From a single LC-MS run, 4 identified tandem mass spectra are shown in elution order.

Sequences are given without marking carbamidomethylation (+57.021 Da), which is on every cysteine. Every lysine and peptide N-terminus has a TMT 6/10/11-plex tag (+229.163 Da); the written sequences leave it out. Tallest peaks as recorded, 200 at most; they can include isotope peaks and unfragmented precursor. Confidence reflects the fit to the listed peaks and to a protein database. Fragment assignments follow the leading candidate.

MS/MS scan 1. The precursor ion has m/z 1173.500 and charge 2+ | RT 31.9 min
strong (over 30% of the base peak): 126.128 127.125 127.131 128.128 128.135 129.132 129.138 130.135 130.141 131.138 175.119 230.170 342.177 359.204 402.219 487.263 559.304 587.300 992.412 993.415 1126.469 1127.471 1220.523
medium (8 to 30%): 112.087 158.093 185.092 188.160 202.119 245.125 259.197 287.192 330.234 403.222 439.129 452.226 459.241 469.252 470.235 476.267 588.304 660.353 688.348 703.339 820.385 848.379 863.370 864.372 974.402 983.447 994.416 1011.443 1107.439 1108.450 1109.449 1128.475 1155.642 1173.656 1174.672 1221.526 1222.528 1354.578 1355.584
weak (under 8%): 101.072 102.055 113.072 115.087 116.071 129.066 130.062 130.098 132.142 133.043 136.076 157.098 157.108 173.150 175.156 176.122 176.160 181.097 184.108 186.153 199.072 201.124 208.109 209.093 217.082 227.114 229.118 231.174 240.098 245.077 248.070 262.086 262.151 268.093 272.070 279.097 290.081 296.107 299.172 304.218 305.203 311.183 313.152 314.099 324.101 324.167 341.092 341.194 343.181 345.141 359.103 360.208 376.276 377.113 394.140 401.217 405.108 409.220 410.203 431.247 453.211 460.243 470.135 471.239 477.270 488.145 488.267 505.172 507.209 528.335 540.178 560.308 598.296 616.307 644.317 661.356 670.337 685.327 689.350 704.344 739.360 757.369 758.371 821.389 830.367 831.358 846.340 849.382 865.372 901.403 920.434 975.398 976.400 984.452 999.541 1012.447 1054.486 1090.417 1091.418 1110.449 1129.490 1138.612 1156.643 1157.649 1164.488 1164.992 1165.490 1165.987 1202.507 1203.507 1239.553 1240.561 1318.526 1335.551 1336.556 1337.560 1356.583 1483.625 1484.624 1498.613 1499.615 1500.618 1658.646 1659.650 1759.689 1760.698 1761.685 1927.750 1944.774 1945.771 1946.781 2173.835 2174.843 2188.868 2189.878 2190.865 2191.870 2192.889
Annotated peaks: 175.119 y1 +R, 262.151 y2 +S, 359.204 y3 +P, 487.263 y4 +Q, 616.307 y5 +E, 703.339 y6 +S, 863.370 y7 +C, 992.412 y8 +E, 1107.439 y9 +D, 1220.523 y10 +I, 1335.551 y11 +D, 1498.613 y12 +Y, 1658.646 y13 +C, 1759.689 y14 +T, 1944.774 y16 +GQ, 287.192 b1 +G, 402.219 b2 +D, 459.241 b3 +G, 587.300 b4 +Q, 688.348 b5 +T, 848.379 b6 +C, 1011.443 b7 +Y, 1126.469 b8 +D, 1239.553 b9 +I, 1354.578 b10 +D, 1483.625 b11 +E, 157.108 y1-H2O, 158.093 y1-NH3, 245.125 y2-NH3, 341.194 y3-H2O, 342.177 y3-NH3, 469.252 y4-H2O, 470.235 y4-NH3, 598.296 y5-H2O, 685.327 y6-H2O, 846.340 y7-NH3, 974.402 y8-H2O, 1090.417 y9-NH3, 1202.507 y10-H2O, 1318.526 y11-NH3, 1927.750 y16-NH3, 670.337 b5-H2O, 830.367 b6-H2O, 831.358 b6-NH3, 1108.450 b8-H2O, 259.197 a1, 431.247 a3, 559.304 a4, 660.353 a5, 820.385 a6, 983.447 a7, 1164.488 p-H2O^2, 1164.992 p-NH3^2, 157.098 PS-CO internal, 185.092 PS internal, 199.072 SE-H2O internal, 201.124 DI-CO internal, 217.082 SE internal, 229.118 DI internal, 245.077 DE internal, 248.070 CS internal, 262.086 TC internal, 272.070 EC-H2O internal, 279.097 YD internal, 290.081 EC internal, 296.107 CY-CO internal, 313.152 QPS internal, 324.101 CY internal, 345.141 SEQ internal, 359.103 ECS-H2O internal, 377.113 ECS internal, 405.108 DEC internal, 439.129 CYD internal, 505.172 CSEQ internal, 507.209 YDID internal, 540.178 TCYD internal, 101.072 immonium Q, 102.055 immonium E, 112.087 immonium R-NH3, 133.043 immonium C(cam), 136.076 immonium Y, 230.170 tag ion, 126.128 reporter ion, 127.125 reporter ion, 127.131 reporter ion, 128.128 reporter ion, 128.135 reporter ion, 129.132 reporter ion, 129.138 reporter ion, 130.135 reporter ion, 130.141 reporter ion, 131.138 reporter ion, 132.142 reporter ion isotope, 176.122 y1 isotope, 231.174 tag ion isotope, 343.181 y3-NH3 isotope, 360.208 y3 isotope, 403.222 b2 isotope, 460.243 b3 isotope, 471.239 y4-NH3 isotope, 488.267 y4 isotope, 560.308 a4 isotope, 588.304 b4 isotope, 661.356 a5 isotope, 689.350 b5 isotope, 704.344 y6 isotope, 821.389 a6 isotope, 849.382 b6 isotope, 864.372 y7 isotope, 865.372 y7 2nd isotope, 975.398 y8-H2O isotope, 976.400 y8-H2O 2nd isotope, 984.452 a7 isotope, 993.415 y8 isotope, 994.416 y8 2nd isotope, 1012.447 b7 isotope, 1091.418 y9-NH3 isotope, 1109.449 b8-H2O isotope, 1110.449 b8-H2O 2nd isotope, 1127.471 b8 isotope, 1128.475 b8 2nd isotope, 1165.490 p-NH3^2 isotope, 1165.987 p-NH3^2 2nd isotope, 1203.507 y10-H2O isotope, 1221.526 y10 isotope, 1222.528 y10 2nd isotope, 1240.561 b9 isotope, 1336.556 y11 isotope, 1337.560 y11 2nd isotope, 1355.584 b10 isotope, 1356.583 b10 2nd isotope, 1484.624 b11 isotope, 1499.615 y12 isotope, 1500.618 y12 2nd isotope, 1659.650 y13 isotope, 1760.698 y14 isotope, 1945.771 y16 isotope, 1946.781 y16 2nd isotope
Proposed peptide: GDGQTCYDIDECSEQPSR, probability 0.99
Elemental formula: C90[13C]4H145N26[15N]O39S2; Intensity explained: 87%; Bond coverage: 17 of 17; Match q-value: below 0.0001; Measured neutral mass: 2344.985 Da

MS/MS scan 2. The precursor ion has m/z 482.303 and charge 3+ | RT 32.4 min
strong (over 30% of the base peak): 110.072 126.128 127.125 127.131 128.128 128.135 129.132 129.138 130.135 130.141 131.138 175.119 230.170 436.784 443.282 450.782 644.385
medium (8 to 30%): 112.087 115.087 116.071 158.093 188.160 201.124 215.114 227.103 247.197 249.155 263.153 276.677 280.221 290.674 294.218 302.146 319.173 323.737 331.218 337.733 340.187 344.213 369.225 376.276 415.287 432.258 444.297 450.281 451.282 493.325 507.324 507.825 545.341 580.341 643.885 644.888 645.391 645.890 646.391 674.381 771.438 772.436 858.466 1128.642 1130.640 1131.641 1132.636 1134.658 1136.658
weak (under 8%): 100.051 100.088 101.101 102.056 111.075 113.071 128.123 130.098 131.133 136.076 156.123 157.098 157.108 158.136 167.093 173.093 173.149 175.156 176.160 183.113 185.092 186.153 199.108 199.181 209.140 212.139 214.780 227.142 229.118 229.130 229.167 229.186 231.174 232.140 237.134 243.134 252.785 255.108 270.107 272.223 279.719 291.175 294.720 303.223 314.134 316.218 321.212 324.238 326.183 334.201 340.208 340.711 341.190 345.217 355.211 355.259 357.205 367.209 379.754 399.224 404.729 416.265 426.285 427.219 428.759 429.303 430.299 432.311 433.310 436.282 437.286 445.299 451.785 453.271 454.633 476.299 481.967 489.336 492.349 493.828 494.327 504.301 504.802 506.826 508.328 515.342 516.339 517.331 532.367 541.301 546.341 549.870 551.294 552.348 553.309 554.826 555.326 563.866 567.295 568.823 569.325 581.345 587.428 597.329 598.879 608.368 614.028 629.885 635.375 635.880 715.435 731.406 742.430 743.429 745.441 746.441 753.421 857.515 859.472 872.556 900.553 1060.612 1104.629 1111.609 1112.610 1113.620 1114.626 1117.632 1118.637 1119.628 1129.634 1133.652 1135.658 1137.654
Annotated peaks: 175.119 y1 +R, 232.140 y2 +G, 319.173 y3 +S, 432.258 y4 +I, 545.341 y5 +I, 674.381 y6 +E, 771.438 y7 +P, 858.466 y8 +S, 587.428 b1 +K, 294.218 b1^2, 337.733 b2^2 +S, 900.553 b4 +PE, 450.782 b4^2, 507.324 b5^2 +I, 563.866 b6^2 +I, 157.108 y1-H2O, 158.093 y1-NH3, 215.114 y2-NH3, 302.146 y3-NH3, 753.421 y7-H2O, 872.556 a4, 476.299 p-H2O^3, 314.134 SPE internal, 340.187 PEI internal, 427.219 SPEI internal, 453.271 PEII internal, 597.329 PEIISG internal, 102.056 immonium E, 112.087 immonium R-NH3, 230.170 tag ion, 126.128 reporter ion, 127.125 reporter ion, 127.131 reporter ion, 128.123 reporter ion, 128.128 reporter ion, 128.135 reporter ion, 129.132 reporter ion, 129.138 reporter ion, 130.135 reporter ion, 130.141 reporter ion, 131.133 reporter ion, 131.138 reporter ion, 231.174 tag ion isotope, 294.720 b1^2 isotope, 341.190 PEI internal isotope, 451.282 b4^2 isotope, 451.785 b4^2 2nd isotope, 507.825 b5^2 isotope, 508.328 b5^2 2nd isotope, 546.341 y5 isotope, 772.436 y7 isotope, 859.472 y8 isotope
Proposed peptide: KSPEIISGR, probability 0.99
Elemental formula: C58[13C]8H115N15[15N]2O18; Intensity explained: 59%; Bond coverage: 8 of 8; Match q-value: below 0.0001; Measured neutral mass: 1443.887 Da

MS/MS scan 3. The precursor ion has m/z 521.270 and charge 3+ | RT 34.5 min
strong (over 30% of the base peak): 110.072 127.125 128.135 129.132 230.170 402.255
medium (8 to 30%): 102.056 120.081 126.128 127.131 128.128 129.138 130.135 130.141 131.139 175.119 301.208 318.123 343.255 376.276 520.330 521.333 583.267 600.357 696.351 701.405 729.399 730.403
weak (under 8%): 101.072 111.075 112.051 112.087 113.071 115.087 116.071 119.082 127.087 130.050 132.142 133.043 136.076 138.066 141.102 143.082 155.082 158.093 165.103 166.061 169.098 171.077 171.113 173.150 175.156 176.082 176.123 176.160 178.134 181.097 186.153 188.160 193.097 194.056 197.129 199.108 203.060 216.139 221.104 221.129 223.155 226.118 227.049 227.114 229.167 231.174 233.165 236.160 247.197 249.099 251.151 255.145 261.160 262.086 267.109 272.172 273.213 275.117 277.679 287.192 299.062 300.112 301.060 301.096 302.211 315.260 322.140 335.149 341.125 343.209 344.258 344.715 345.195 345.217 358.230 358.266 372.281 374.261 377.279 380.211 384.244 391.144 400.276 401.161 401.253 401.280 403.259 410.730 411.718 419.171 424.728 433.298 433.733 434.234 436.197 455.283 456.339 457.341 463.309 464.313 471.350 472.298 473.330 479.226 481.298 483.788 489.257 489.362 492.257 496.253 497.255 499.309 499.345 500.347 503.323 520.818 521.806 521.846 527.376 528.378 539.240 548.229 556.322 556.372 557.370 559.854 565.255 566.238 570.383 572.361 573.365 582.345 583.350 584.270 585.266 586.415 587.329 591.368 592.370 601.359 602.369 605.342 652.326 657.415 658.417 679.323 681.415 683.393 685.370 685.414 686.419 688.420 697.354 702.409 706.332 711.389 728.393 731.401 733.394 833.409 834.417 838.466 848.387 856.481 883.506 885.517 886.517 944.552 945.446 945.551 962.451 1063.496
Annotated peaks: 175.119 y1 +R, 335.149 y2 +C, 436.197 y3 +T, 583.267 y4 +F, 696.351 y5 +L, 833.409 y6 +H, 962.451 y7 +E, 1063.496 y8 +T, 301.208 b1 +A, 402.255 b2 +T, 499.309 b3 +P, 600.357 b4 +T, 729.399 b5 +E, 433.733 b6^2 +H, 158.093 y1-NH3, 318.123 y2-NH3, 419.171 y3-NH3, 565.255 y4-H2O, 566.238 y4-NH3, 679.323 y5-NH3, 384.244 b2-H2O, 481.298 b3-H2O, 582.345 b4-H2O, 711.389 b5-H2O, 424.728 b6-H2O^2, 273.213 a1, 374.261 a2, 572.361 a4, 701.405 a5, 171.113 TP-CO internal, 181.097 TP-H2O internal, 199.108 TP internal, 223.155 HL-CO internal, 233.165 LF-CO internal, 249.099 EH-H2O internal, 251.151 HL internal, 261.160 LF internal, 262.086 TC internal, 267.109 EH internal, 102.056 immonium E, 110.072 immonium H, 112.087 immonium R-NH3, 120.081 immonium F, 133.043 immonium C(cam), 230.170 tag ion, 126.128 reporter ion, 127.125 reporter ion, 127.131 reporter ion, 128.128 reporter ion, 128.135 reporter ion, 129.132 reporter ion, 129.138 reporter ion, 130.135 reporter ion, 130.141 reporter ion, 131.139 reporter ion, 111.075 immonium H isotope, 132.142 reporter ion isotope, 176.123 y1 isotope, 231.174 tag ion isotope, 302.211 b1 isotope, 403.259 b2 isotope, 434.234 b6^2 isotope, 573.365 a4 isotope, 583.350 b4-H2O isotope, 584.270 y4 isotope, 601.359 b4 isotope, 697.354 y5 isotope, 702.409 a5 isotope, 730.403 b5 isotope, 731.401 b5 2nd isotope, 834.417 y6 isotope
Proposed peptide: ATPTEHLFTCR, probability 0.90
Elemental formula: C65[13C]4H109N18[15N]O20S; Intensity explained: 71%; Bond coverage: 10 of 10; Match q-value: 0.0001; Measured neutral mass: 1560.788 Da

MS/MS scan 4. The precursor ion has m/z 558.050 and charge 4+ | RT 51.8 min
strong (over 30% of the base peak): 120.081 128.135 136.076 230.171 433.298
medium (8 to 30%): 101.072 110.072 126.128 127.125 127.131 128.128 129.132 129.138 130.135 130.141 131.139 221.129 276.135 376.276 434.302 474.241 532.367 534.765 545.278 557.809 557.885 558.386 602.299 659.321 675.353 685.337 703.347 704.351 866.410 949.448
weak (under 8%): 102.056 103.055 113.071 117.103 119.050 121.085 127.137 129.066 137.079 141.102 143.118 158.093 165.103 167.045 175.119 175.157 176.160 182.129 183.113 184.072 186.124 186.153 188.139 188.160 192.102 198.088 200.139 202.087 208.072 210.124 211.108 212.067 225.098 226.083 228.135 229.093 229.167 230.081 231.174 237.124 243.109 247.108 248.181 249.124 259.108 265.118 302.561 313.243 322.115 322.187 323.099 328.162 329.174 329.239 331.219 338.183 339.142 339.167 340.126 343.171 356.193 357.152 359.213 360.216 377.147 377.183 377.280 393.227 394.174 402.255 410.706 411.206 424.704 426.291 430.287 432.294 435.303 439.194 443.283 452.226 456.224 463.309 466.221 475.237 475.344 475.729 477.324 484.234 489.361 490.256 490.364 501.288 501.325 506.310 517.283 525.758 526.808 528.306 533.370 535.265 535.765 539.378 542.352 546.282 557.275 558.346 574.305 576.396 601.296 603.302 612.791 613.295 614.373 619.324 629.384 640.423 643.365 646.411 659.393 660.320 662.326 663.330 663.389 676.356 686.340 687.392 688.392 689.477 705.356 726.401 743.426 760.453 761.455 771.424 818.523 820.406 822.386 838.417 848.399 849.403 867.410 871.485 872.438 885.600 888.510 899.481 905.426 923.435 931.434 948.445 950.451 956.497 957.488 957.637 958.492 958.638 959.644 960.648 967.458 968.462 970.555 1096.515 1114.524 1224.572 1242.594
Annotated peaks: 376.276 y1 +K, 433.298 y2 +G, 532.367 y3 +V, 646.411 y4 +N, 760.453 y5 +N, 888.510 y6 +Q, 359.213 b1 +E, 474.241 b2 +D, 545.278 b3 +A, 602.299 b4 +G, 703.347 b5 +T, 866.410 b6 +Y, 967.458 b7 +T, 1114.524 b8 +F, 1242.594 b9 +Q, 629.384 y4-NH3, 743.426 y5-NH3, 871.485 y6-NH3, 970.555 y7-NH3, 685.337 b5-H2O, 848.399 b6-H2O, 949.448 b7-H2O, 1096.515 b8-H2O, 1224.572 b9-H2O, 331.219 a1, 517.283 a3, 574.305 a4, 675.353 a5, 838.417 a6, 129.066 AG internal, 200.139 QV-CO internal, 221.129 TF-CO internal, 228.135 QV internal, 229.093 NN internal, 237.124 TY-CO internal, 243.109 QN internal, 247.108 TY-H2O internal, 249.124 TF internal, 265.118 TY internal, 276.135 FQ internal, 328.162 NNV internal, 356.193 QVQ internal, 357.152 QNN internal, 377.183 TFQ internal, 456.224 VQNN internal, 101.072 immonium Q, 102.056 immonium E, 120.081 immonium F, 136.076 immonium Y, 230.171 tag ion, 126.128 reporter ion, 127.125 reporter ion, 127.131 reporter ion, 127.137 reporter ion, 128.128 reporter ion, 128.135 reporter ion, 129.132 reporter ion, 129.138 reporter ion, 130.135 reporter ion, 130.141 reporter ion, 131.139 reporter ion, 121.085 immonium F isotope, 137.079 immonium Y isotope, 231.174 tag ion isotope, 360.216 b1 isotope, 377.280 y1 isotope, 434.302 y2 isotope, 435.303 y2 2nd isotope, 533.370 y3 isotope, 546.282 b3 isotope, 603.302 b4 isotope, 676.356 a5 isotope, 686.340 b5-H2O isotope, 704.351 b5 isotope, 705.356 b5 2nd isotope, 761.455 y5 isotope, 849.403 b6-H2O isotope, 867.410 b6 isotope, 950.451 b7-H2O isotope, 968.462 b7 isotope
Proposed peptide: EDAGTYTFQVQNNVGK, probability 0.90
Elemental formula: C92[13C]8H155N23[15N]2O32; Intensity explained: 73%; Bond coverage: 15 of 15; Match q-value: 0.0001; Measured neutral mass: 2228.171 Da

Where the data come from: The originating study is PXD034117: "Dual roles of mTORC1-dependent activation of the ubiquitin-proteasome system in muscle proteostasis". The sample material stems from Mus musculus. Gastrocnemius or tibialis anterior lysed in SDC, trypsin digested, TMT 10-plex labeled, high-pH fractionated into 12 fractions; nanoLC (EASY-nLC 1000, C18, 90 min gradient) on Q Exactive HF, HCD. The sample: material: skeletal muscle. Proteolysis was carried out with trypsin. Recorded on Q Exactive HF.